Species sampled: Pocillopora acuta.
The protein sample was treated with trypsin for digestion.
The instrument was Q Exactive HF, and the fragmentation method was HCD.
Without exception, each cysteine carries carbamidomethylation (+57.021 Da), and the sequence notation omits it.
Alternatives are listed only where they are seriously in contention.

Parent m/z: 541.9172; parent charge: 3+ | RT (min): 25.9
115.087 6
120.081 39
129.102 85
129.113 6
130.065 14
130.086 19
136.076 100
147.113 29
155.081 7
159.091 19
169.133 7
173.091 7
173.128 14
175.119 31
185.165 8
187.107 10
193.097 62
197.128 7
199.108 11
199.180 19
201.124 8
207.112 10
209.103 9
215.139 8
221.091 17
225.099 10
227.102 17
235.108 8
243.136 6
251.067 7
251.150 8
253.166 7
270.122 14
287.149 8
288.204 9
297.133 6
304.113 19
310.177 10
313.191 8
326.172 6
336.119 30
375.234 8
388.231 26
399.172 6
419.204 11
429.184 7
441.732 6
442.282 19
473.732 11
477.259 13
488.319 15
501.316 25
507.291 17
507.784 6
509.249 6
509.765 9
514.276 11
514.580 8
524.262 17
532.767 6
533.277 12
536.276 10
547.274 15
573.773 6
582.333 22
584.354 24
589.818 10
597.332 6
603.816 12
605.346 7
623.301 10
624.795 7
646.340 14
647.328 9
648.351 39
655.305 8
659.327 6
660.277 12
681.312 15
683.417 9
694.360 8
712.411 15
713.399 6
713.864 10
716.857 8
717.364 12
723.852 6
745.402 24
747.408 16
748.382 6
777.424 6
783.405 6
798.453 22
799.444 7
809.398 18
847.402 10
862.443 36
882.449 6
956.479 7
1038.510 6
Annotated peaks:
m/z 129.113: immonium R
m/z 136.076: immonium Y
m/z 159.091: immonium W
m/z 175.119: y1
m/z 287.149: a2
m/z 297.133: b2-H2O
m/z 399.172: b6-H2O^2
m/z 441.732: y8-CH4SO^2
m/z 442.282: y4
m/z 473.732: y8^2
m/z 509.249: y9^2
m/z 573.773: y10^2
m/z 582.333: y6-CH4SO
m/z 623.301: y11-CH4SO^2
m/z 646.340: y6
m/z 655.305: y11^2
m/z 660.277: b5-H2O
m/z 745.402: y7-CH4SO
m/z 809.398: y7
Ranked matches:
1) QWYEAHYGM[Oxidation]PLGR (confidence 0.99)
Modifications: oxidation on M9
Molecular formula: C74H102N20O20S
Monoisotopic mass: 1622.7300 Da
Intensity explained: 23%
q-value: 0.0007
Measured neutral mass: 1622.730 Da
Order not fixed by the main ion series: Q1-W2, G8-M9, P10-G12